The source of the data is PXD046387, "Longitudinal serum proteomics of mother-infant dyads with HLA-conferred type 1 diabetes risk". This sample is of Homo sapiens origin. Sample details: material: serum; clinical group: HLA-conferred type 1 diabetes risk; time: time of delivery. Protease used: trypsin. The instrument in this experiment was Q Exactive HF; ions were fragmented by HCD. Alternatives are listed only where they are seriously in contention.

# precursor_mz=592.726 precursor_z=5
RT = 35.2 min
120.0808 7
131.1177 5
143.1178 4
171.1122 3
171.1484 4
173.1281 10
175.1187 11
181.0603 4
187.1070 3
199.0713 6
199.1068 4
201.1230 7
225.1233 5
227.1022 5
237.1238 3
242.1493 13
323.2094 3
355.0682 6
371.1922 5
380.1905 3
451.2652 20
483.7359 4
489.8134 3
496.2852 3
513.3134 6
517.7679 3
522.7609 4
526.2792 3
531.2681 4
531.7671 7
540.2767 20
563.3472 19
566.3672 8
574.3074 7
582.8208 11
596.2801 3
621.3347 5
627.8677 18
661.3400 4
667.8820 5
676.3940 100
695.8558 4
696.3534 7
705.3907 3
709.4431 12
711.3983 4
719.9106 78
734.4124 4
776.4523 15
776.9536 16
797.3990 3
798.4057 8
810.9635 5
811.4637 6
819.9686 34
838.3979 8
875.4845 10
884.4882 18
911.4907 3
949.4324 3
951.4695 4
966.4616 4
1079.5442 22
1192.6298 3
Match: LQELHLSSNGLESLSPEFLRPVPQLR (confidence 0.99)
Modified residues: none
Formula: C132H215N37O40
Theoretical neutral mass: 2958.5927 Da
Taxon: Homo sapiens
Residues the ladder does not order: L1-Q2, L4-H5, S7-G10, L19-V22, P23-L25
Fragment annotation:
120.0808 7 "imm F"
131.1177 5 "?"
143.1178 4 "internal-GL-28"
171.1122 3 "internal-GL"
171.1484 4 "?"
173.1281 10 "internal-LS-28"
175.1187 11 "y1"
181.0603 4 "?"
187.1070 3 "?"
199.0713 6 "?"
199.1068 4 "internal-PE-28"
201.1230 7 "internal-LS"
225.1233 5 "b2-17"
227.1022 5 "internal-PE"
237.1238 3 "?"
242.1493 13 "b2"
323.2094 3 "?"
355.0682 6 "?"
371.1922 5 "b3"
380.1905 3 "internal-ELH"
451.2652 20 "y11^3"
483.7359 4 "?"
489.8134 3 "y8^2"
496.2852 3 "y4-17"
513.3134 6 "y4"
517.7679 3 "?"
522.7609 4 "?"
526.2792 3 "?"
531.2681 4 "b10-18^2"
531.7671 7 "b10-17^2"
540.2767 20 "b10^2"
563.3472 19 "y9^2"
566.3672 8 "?"
574.3074 7 "?"
582.8208 11 "?"
596.2801 3 "?"
621.3347 5 "b5"
627.8677 18 "y10^2"
661.3400 4 "b12^2"
667.8820 5 "y11-17^2"
676.3940 100 "y11^2"
695.8558 4 "b13-18^2"
696.3534 7 "b13-18^2+i"
705.3907 3 "?"
709.4431 12 "?"
711.3983 4 "y12-17^2"
719.9106 78 "y12^2"
734.4124 4 "b6"
776.4523 15 "y13^2"
776.9536 16 "y13^2+i"
797.3990 3 "?"
798.4057 8 "?"
810.9635 5 "y14-18^2"
811.4637 6 "y14-18^2+i"
819.9686 34 "y14^2"
838.3979 8 "?"
875.4845 10 "y15-18^2"
884.4882 18 "y15^2"
911.4907 3 "?"
949.4324 3 "?"
951.4695 4 "?"
966.4616 4 "?"
1079.5442 22 "b10"
1192.6298 3 "b11"